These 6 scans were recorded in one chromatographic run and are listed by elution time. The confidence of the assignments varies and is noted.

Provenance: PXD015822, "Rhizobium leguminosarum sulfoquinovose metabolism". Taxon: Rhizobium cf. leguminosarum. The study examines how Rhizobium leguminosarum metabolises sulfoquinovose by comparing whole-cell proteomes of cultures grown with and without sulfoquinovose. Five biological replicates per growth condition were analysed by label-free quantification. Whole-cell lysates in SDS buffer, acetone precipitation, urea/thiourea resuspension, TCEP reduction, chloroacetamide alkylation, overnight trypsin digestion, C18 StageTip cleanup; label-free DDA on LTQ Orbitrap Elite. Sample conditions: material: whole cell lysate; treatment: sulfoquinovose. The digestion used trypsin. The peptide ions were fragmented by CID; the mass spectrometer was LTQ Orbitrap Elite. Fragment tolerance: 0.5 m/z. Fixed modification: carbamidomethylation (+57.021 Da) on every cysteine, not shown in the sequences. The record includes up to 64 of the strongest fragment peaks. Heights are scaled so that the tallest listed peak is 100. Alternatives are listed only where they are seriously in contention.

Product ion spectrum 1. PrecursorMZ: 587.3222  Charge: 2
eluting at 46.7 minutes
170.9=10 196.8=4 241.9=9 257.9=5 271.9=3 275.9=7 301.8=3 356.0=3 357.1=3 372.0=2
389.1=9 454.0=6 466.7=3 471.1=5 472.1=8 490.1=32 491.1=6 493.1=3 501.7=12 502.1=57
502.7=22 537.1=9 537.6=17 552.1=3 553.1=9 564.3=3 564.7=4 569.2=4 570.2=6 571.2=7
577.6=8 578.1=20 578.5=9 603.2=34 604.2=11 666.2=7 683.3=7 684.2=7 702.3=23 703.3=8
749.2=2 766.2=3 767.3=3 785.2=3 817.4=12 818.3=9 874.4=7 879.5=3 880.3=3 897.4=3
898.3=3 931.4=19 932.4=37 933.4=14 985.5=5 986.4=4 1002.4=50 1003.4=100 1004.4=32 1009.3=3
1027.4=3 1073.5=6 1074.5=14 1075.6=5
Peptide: VAAN(+0.98)DVLTIEK [probable, 95%]
Neutral mass: 1172.630 Da | Residues the ladder does not order: none
What each peak is: 170.9 (b2), 241.9 (b3), 257.9 (y2-H2O), 275.9 (y2), 357.1 (b4), 372.0 (y3-NH3), 389.1 (y3), 454.0 (b5-H2O), 466.7 (y8(2+)), 472.1 (b5), 490.1 (y4), 491.1 (y4 isotope), 502.1 (y9(2+)), 537.6 (y10(2+)), 553.1 (b6-H2O), 571.2 (b6), 578.1 (prec-H2O(2+)), 603.2 (y5), 604.2 (y5 isotope), 666.2 (b7-H2O), 702.3 (y6), 703.3 (y6 isotope), 767.3 (b8-H2O), 785.2 (b8), 817.4 (y7), 880.3 (b9-H2O), 898.3 (b9), 932.4 (y8), 933.4 (y8 isotope), 985.5 (y9-H2O), 1003.4 (y9), 1004.4 (y9 isotope), 1009.3 (b10-H2O), 1027.4 (b10), 1074.5 (y10), 1075.6 (y10 isotope)

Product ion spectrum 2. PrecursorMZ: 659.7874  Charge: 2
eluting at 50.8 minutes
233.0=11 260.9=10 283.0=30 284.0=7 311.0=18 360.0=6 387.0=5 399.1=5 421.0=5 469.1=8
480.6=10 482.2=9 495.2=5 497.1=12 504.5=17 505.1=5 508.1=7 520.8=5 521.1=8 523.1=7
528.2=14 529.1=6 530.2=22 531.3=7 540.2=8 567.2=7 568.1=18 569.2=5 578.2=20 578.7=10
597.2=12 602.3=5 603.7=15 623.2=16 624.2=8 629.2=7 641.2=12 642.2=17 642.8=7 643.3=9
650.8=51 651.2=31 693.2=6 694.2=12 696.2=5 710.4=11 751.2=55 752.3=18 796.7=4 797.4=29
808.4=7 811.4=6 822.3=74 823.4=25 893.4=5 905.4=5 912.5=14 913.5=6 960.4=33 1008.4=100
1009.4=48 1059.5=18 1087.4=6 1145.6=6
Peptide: YFN(+0.98)AAGADFEGR [confident, 99%]
Neutral mass: 1317.560 Da | Residues the ladder does not order: F9-E10, G11-R12
What each peak is: 283.0 (a2), 311.0 (b2), 469.1 (a4), 497.1 (b4), 504.5 (y10(2+)), 508.1 (y4), 540.2 (a5), 568.1 (b5), 569.2 (b5 isotope), 578.2 (y11(2+)), 597.2 (a6), 623.2 (y5), 624.2 (y5 isotope), 650.8 (prec-H2O(2+)), 694.2 (y6), 696.2 (b7), 751.2 (y7), 752.3 (y7 isotope), 811.4 (b8), 822.3 (y8), 823.4 (y8 isotope), 893.4 (y9), 1008.4 (y10), 1009.4 (y10 isotope), 1087.4 (b10)

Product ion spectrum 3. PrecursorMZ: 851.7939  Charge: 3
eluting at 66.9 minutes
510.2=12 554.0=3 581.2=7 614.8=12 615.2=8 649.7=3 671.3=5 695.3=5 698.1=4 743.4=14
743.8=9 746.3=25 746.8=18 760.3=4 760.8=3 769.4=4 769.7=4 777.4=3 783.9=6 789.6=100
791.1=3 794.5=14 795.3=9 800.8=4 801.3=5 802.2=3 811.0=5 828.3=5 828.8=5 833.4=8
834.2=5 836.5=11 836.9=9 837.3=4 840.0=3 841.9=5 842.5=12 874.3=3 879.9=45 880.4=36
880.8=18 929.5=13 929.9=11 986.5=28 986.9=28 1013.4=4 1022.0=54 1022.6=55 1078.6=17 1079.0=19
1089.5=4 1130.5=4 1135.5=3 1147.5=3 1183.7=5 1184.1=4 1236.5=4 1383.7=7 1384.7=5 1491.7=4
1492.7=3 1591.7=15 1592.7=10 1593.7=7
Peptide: ADPLLANVSADGSLPRPELQVHPR with an M+1 precursor [confident, 99%]
Neutral mass: 2552.360 Da (M+1 peak) | Residues the ladder does not order: A1-D2, P3-L4, G12-L14, P15-R24
What each peak is: 510.2 (b5), 615.2 (y10(2+)), 695.3 (b7), 743.4 (y13(2+)), 777.4 (b8-NH3), 789.6 (b16(2+) or y22(3+)), 794.5 (b8), 800.8 (y14(2+)), 836.5 (y15(2+)), 879.9 (y16(2+)), 929.5 (y17(2+)), 986.5 (y18(2+)), 1022.0 (y19(2+)), 1079.0 (y20(2+)), 1183.7 (y22(2+))

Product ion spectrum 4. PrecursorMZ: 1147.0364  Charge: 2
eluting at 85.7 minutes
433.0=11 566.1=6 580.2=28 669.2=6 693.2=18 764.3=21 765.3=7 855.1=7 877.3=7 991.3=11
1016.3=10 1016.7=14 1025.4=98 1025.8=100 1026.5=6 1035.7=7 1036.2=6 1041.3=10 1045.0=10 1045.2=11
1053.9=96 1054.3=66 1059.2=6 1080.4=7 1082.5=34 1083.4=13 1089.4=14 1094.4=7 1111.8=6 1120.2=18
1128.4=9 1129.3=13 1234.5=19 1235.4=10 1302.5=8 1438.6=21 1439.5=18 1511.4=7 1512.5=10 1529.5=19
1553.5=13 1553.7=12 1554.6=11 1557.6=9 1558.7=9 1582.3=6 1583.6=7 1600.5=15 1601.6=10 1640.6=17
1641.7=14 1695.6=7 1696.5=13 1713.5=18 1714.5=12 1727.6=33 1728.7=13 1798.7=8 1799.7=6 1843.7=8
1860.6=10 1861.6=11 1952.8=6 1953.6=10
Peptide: DAGPPGASSN(+0.98)GFNENLALFQTGK [confident, 98%]
Neutral mass: 2292.058 Da | Residues the ladder does not order: P5-G6, G11-F12, N13-E14, Q20-K23
What each peak is: 433.0 (y4), 566.1 (b7), 580.2 (y5), 693.2 (y6), 764.3 (y7), 765.3 (y7 isotope), 855.1 (b10), 877.3 (y8), 991.3 (y9), 1016.3 (y20-H2O(2+)), 1025.8 (y20(2+)), 1041.3 (b12-H2O), 1045.0 (y21-H2O(2+)), 1053.9 (y21(2+)), 1059.2 (b12), 1080.4 (y22-H2O(2+)), 1089.4 (y22(2+)), 1234.5 (y11), 1235.4 (y11 isotope), 1302.5 (b14), 1438.6 (y13), 1439.5 (y13 isotope), 1511.4 (b16-H2O), 1512.5 (b16-NH3), 1529.5 (b16), 1553.5 (y14), 1583.6 (b17-NH3), 1600.5 (b17), 1601.6 (b17 isotope), 1640.6 (y15), 1641.7 (y15 isotope), 1695.6 (b18-H2O), 1696.5 (b18-NH3), 1713.5 (b18), 1714.5 (b18 isotope), 1727.6 (y16), 1728.7 (y16 isotope), 1798.7 (y17), 1799.7 (y17 isotope), 1843.7 (b19-NH3), 1860.6 (b19), 1861.6 (b19 isotope), 1952.8 (y19)

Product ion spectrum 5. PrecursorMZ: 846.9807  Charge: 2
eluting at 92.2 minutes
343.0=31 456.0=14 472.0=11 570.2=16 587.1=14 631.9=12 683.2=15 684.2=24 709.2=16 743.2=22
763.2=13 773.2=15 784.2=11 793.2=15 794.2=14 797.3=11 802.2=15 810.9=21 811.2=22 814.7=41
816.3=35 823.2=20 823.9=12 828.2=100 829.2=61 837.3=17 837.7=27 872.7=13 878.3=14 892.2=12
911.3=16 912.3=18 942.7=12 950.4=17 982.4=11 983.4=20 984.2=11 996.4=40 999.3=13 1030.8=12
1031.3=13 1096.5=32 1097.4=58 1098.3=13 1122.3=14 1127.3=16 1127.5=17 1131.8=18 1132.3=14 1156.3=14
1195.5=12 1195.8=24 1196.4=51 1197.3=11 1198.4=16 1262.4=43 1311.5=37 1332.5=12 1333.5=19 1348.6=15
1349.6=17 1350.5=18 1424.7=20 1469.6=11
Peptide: APVLDVN(+0.98)ADILNLPAR with an M+1 precursor [possible, 45%]; alternatively APVLDVNADILN(+0.98)LPAR with an M+1 precursor [unlikely, 35%]; alternatively APVLDVNADILNLPAR with an M+2 precursor [unlikely, 10%]
The 1 Da shift has two readings: isotope or deamidation.
Neutral mass: 1691.947 Da (M+1 peak)
What each peak is under the best match: 343.0 (y3), 456.0 (y4), 570.2 (y5), 683.2 (y6), 763.2 (b8-H2O), 810.9 (y15(2+)), 837.3 (prec-H2O(2+)), 878.3 (b9-H2O), 911.3 (y8), 982.4 (y9), 1097.4 (y10), 1098.3 (y10 isotope), 1122.3 (b11), 1196.4 (y11), 1197.3 (y11 isotope), 1311.5 (y12), 1332.5 (b13-NH3), 1349.6 (b13), 1350.5 (b13 isotope), 1424.7 (y13)

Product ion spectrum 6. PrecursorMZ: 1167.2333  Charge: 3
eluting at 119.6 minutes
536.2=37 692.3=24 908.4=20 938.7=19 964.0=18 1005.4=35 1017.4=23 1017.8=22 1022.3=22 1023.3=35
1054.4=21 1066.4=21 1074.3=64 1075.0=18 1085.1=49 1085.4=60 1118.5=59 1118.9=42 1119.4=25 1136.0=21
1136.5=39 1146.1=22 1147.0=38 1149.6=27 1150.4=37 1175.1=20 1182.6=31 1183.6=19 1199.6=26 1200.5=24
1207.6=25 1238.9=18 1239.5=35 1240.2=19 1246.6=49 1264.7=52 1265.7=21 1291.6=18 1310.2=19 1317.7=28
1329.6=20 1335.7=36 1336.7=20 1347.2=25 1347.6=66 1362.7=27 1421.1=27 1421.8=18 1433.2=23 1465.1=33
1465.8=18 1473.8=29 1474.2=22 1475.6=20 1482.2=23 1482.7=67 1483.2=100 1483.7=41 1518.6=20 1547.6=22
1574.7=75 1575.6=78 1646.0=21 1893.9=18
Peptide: NDPNLSDTNDIYLVATFGTLAGALDTN(+0.98)GVGAGGFK [probable, 85%]
Neutral mass: 3498.678 Da | Residues the ladder does not order: N1-I11, A15-F17, G18-L20, G30-K35
What each peak is: 536.2 (y6), 692.3 (y8), 908.4 (y10), 938.7 (b17-H2O(2+)), 964.0 (y21(2+)), 1017.4 (b19-H2O(2+)), 1023.3 (y11), 1074.3 (b20-H2O(2+)), 1118.5 (b21(2+)), 1136.5 (y12), 1147.0 (b22(2+)), 1182.6 (b23(2+)), 1199.6 (b11), 1200.5 (b11 isotope), 1207.6 (y13 or y25(2+)), 1239.5 (b24(2+)), 1264.7 (y14), 1265.7 (y14 isotope), 1317.7 (y15-H2O), 1335.7 (y15), 1336.7 (y15 isotope), 1347.6 (b26(2+)), 1362.7 (b12), 1433.2 (b28(2+)), 1473.8 (y30(2+) or b29-H2O(2+)), 1475.6 (b13), 1483.2 (b29(2+)), 1574.7 (b14), 1575.6 (b14 isotope), 1893.9 (b17)